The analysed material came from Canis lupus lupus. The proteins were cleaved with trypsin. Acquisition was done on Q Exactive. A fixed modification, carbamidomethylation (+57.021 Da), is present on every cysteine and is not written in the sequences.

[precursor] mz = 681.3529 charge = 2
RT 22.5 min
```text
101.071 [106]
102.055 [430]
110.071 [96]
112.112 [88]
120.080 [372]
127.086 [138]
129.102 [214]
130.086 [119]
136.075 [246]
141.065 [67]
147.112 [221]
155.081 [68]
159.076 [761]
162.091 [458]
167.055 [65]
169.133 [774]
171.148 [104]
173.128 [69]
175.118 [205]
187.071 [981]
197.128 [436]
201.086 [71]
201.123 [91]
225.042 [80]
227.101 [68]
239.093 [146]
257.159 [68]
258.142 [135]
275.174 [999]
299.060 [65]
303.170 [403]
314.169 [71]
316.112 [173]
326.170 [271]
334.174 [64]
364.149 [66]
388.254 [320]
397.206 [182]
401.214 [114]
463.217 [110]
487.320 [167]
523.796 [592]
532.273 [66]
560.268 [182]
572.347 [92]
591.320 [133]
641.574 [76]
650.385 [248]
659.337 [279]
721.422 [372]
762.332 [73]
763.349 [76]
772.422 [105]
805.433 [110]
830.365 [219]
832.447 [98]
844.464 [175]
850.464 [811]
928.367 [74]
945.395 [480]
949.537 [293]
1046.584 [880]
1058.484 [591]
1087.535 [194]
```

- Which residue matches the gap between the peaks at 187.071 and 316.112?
  The gap is 129.041, which matches glutamate (E), residue mass 129.043.

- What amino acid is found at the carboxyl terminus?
  Lysine (K)

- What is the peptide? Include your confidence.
  - DAEPVEAYVLQK (prob. 99%)

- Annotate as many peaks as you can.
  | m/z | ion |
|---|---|
| 101.07 | Imm-Q |
| 102.06 | Imm-E |
| 129.10 | y1-H2O |
| 130.09 | y1-NH3 |
| 136.08 | Imm-Y |
| 147.11 | y1 |
| 159.08 | a2 |
| 169.13 | PV-CO internal |
| 187.07 | b2 |
| 197.13 | PV internal |
| 201.09 | AE internal |
| 227.10 | EP internal |
| 257.16 | y2-H2O |
| 258.14 | y2-NH3 |
| 275.17 | y2 |
| 316.11 | b3 |
| 326.17 | EPV internal |
| 334.17 | AYV internal |
| 364.15 | EAY internal |
| 388.25 | y3 |
| 397.21 | AEPV internal |
| 463.22 | VEAY internal |
| 487.32 | y4 |
| 523.80 | y9++ |
| 560.27 | PVEAY internal |
| 650.39 | y5 |
| 659.34 | PVEAYV internal |
| 721.42 | y6 |
| 832.45 | y7-H2O |
| 850.46 | y7 |
| 949.54 | y8 |
| 1046.58 | y9 |
| 1087.54 | b10 |

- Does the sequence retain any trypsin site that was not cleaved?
  No site was missed.

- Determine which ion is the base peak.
  The annotation at m/z 275.174 is y2, which stands for the last 2 residues (QK), charge 1+.

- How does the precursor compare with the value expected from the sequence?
  theoretical_mz=681.3510; error=+2.8 ppm.

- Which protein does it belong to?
  Microtubule associated protein 1B (A0A8C0QL07), residues 976 to 987 (not unique: other genes encoding it, 3).